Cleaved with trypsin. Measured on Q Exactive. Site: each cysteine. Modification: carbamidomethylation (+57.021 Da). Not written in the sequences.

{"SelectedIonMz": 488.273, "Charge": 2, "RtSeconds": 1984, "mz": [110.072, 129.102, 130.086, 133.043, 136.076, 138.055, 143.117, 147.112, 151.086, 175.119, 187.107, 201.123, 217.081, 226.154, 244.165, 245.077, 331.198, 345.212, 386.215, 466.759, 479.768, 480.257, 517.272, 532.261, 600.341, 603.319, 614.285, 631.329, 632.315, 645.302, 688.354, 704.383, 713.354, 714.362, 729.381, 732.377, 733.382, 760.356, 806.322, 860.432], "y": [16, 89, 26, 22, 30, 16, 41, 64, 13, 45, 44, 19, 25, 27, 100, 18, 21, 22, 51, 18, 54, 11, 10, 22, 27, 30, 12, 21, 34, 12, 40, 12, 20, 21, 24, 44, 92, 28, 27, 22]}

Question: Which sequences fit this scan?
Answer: RNNFVTPK
Confidence: very high, 99%

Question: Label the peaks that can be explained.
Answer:
- 129.102: y1-H2O
- 130.086: y1-NH3
- 147.112: y1
- 226.154: y2-H2O
- 244.165: y2
- 345.212: y3
- 532.261: b4
- 631.329: b5
- 704.383: a6
- 714.362: b6-H2O
- 732.377: b6

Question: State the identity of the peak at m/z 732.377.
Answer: That's b6 at m/z 732.377, in other words the first 6 residues (RNNFVT), charge 1+.